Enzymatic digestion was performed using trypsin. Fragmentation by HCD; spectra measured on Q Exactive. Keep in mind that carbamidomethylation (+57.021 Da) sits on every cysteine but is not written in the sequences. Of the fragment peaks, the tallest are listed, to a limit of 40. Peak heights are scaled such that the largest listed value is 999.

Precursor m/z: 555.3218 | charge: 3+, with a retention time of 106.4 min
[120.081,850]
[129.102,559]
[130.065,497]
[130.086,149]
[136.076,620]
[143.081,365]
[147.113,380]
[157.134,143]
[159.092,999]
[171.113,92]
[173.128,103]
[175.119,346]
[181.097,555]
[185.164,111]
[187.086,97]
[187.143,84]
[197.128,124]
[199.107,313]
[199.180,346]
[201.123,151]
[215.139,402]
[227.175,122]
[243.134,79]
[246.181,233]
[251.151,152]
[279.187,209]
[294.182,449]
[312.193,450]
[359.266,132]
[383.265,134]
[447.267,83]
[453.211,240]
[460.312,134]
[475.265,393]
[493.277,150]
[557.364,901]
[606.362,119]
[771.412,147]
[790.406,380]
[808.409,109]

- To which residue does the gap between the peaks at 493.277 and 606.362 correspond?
  Taking the difference yields 113.085, in agreement with leucine or isoleucine (L/I), residue mass 113.084.

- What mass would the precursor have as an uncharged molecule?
  Computed: 1662.944 Da. Method: (m/z − 1.00728) × 3.

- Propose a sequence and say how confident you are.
  #1 ELIHISDWLPTLVK | 0.99

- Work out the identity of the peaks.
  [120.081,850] unknown
[129.102,559] y1-H2O
[130.065,497] unknown
[130.086,149] y1-NH3
[136.076,620] unknown
[143.081,365] unknown
[147.113,380] y1
[157.134,143] unknown
[159.092,999] imm(W)
[171.113,92] int(PT-CO)
[173.128,103] int(IS-CO)
[175.119,346] unknown
[181.097,555] int(PT-H2O)
[185.164,111] unknown
[187.086,97] unknown
[187.143,84] unknown
[197.128,124] unknown
[199.107,313] int(PT)
[199.180,346] int(LI-CO)
[201.123,151] int(IS)
[215.139,402] a2
[227.175,122] int(LI)
[243.134,79] b2
[246.181,233] y2
[251.151,152] int(IH)
[279.187,209] y5 2+
[294.182,449] int(LPT-H2O)
[312.193,450] int(LPT)
[359.266,132] y3
[383.265,134] unknown
[447.267,83] unknown
[453.211,240] int(HISD)
[460.312,134] y4
[475.265,393] b4-H2O
[493.277,150] b4
[557.364,901] y5
[606.362,119] b5
[771.412,147] unknown
[790.406,380] b7-H2O
[808.409,109] b7

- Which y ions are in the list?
  y1, y2, y3, y4 and y5.